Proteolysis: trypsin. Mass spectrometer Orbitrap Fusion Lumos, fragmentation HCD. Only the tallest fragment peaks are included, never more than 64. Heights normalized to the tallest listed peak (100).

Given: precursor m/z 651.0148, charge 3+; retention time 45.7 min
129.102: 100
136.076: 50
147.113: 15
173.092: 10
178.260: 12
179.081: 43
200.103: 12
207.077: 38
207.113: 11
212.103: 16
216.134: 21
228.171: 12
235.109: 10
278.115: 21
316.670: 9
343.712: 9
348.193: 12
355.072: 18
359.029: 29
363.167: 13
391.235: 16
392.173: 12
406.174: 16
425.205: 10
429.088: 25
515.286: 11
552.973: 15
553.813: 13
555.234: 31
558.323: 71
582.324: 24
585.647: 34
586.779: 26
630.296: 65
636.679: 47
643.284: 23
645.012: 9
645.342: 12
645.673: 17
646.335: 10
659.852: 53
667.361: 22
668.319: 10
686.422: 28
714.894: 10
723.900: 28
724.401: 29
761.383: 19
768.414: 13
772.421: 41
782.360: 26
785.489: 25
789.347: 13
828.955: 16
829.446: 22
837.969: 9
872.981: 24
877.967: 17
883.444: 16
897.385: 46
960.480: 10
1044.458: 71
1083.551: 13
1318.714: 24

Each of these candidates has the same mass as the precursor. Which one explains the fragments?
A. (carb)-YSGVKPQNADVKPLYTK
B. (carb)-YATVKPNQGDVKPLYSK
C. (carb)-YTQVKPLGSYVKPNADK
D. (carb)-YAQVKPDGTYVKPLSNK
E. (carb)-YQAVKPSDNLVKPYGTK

Choice D, (carb)-YAQVKPDGTYVKPLSNK.

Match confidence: 85%
Peaks accounted for: 129.102 = y1-18 | 558.323 = y5 | 659.852 = y12^2 | 136.076 = imm(Y) | 179.081 = a1 | 207.077 = b1 | 724.401 = y13^2 M+1 | 723.900 = y13^2 | 686.422 = y6 | 785.489 = y7 | 582.324 = y16^3 | 872.981 = y16^2 | 1318.714 = y12 | 278.115 = b2 | 645.673 = precursor-17^3 M+1 | 828.955 = y15-17^2 | 391.235 = internal YVK | 406.174 = b3 | 147.113 = y1 | 553.813 = y10^2 | 348.193 = y3 | 645.342 = precursor-17^3 | 714.894 = y13-18^2 | 343.712 = y6^2 | 645.012 = precursor-18^3